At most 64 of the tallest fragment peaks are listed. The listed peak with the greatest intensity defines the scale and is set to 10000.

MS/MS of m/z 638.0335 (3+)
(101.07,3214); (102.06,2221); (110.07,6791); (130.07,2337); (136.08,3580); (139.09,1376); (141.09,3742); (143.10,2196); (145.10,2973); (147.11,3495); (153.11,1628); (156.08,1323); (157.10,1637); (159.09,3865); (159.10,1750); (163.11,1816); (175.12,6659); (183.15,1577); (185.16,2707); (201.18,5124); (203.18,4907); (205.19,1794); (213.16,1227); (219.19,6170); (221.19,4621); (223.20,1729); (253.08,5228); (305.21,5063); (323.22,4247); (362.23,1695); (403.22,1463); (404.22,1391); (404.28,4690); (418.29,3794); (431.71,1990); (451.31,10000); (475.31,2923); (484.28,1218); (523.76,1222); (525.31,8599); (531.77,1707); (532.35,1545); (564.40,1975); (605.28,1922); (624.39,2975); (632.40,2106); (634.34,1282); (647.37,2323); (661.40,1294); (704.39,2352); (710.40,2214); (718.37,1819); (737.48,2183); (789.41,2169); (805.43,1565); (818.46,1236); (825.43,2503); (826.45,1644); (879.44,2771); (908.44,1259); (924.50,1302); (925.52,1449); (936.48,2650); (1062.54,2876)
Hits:
  [+304.2054]-VGAGDTQELLVPPGVR, probability 98%
Bond coverage: 9 of 15; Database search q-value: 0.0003; From protein: Uncharacterized protein (C7M84_009189, A0A3R7PNS8); Position in protein: 219-234; Precursor neutral mass: 1911.079 Da
Matched peaks:
101.07 immonium Q
102.06 immonium E
175.12 y(1)
404.28 b(1)
525.31 y(5)
532.35 b(3)
624.39 y(6)
704.39 b(5)
737.48 y(7)
805.43 b(6)
1062.54 b(8)

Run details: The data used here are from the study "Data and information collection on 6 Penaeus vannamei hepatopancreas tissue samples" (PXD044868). This one is from Penaeus vannamei. The sample was digested using trypsin. What were the spectra measured on? Q Exactive HF.